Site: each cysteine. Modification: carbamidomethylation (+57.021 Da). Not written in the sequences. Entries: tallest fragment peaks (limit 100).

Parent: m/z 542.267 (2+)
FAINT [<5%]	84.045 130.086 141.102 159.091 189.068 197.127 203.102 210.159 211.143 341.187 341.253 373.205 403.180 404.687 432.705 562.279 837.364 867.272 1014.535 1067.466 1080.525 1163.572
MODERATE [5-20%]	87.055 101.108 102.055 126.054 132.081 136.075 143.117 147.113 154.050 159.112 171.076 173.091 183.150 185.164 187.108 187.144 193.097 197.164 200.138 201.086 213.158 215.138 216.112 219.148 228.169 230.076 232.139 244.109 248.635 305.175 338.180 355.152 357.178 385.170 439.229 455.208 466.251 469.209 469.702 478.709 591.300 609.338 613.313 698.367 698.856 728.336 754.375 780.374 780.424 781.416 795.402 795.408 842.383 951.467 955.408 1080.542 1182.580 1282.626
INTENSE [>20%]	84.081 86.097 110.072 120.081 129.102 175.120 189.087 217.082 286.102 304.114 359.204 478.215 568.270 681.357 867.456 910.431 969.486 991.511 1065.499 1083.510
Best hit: SESVIETYR (secure, 99%)
Modifications: none
Molecular formula: C46H74N12O18
Share of listed intensity explained: 37%
Bonds covered: 7 of 8
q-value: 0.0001
Neutral mass: 1082.519 Da
Order not shown by the fragments: S1-E2
Labelled peaks: 84.045 -> immonium E-H2O, 86.097 -> immonium L/I, 102.055 -> immonium E, 136.075 -> immonium Y, 175.120 -> y(1), 189.087 -> a(2), 217.082 -> b(2), 286.102 -> b(3)-H2O, 304.114 -> b(3), 338.180 -> y(2), 341.187 -> y(5)^2, 385.170 -> b(4)-H2O, 403.180 -> b(4), 439.229 -> y(3), 568.270 -> y(4), 681.357 -> y(5), 728.336 -> b(7)-H2O, 780.424 -> y(6), 867.456 -> y(7)

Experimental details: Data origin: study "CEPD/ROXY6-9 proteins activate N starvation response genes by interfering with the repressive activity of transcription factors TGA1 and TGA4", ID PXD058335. The sample comes from Arabidopsis thaliana. Protein cleavage by trypsin. Instrument: Q Exactive HF. Peaks come from MaxQuant's processed lists, in which most multiply charged fragments are given as 1+.